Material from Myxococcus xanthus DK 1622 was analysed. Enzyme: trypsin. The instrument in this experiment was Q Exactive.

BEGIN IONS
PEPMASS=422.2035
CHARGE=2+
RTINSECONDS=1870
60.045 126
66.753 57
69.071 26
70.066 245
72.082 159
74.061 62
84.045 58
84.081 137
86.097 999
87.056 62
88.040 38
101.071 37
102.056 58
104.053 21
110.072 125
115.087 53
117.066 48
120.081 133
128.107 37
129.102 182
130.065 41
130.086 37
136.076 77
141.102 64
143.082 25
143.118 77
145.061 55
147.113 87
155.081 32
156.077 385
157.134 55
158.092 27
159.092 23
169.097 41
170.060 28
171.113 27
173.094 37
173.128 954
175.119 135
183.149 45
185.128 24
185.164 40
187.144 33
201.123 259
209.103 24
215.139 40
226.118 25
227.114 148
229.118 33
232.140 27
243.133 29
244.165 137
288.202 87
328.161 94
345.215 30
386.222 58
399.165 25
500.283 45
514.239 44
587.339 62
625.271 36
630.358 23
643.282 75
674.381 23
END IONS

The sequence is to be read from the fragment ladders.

Precursor at m/z 422.2035 and 2+, hence neutral mass 842.392 Da.

From the C-terminus, the y series, with water plus one proton (19.018) as its origin:
y1 156.077: +137.059 = H
y2 227.114: +71.037 = A
y3 328.161: +101.047 = T
y4 514.239: +186.078 = W
y5 643.282: +129.043 = E
Step from the last y ion to MH+: 200.12 = possibly L/I + S, or T + V (order not shown)

From these steps alone: <200.12>EWTAH.

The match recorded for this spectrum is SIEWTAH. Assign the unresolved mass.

SI accounts for the 200.12 gap (calc. 200.116).
Peptide mass: 842.392 Da (calculated).

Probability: 99%
Peak annotations:
m/z 156.08: y1
m/z 227.11: y2
m/z 328.16: y3
m/z 514.24: y4
m/z 643.28: y5
m/z 201.12: b2
m/z 209.10: y2-H2O
m/z 625.27: y5-H2O
m/z 60.05: a1
m/z 173.13: a2
m/z 215.14: internal IE-CO
m/z 243.13: internal IE
m/z 74.06: imm T
m/z 84.05: imm E-H2O
m/z 86.10: imm L/I
m/z 102.06: imm E
m/z 110.07: imm H
m/z 159.09: imm W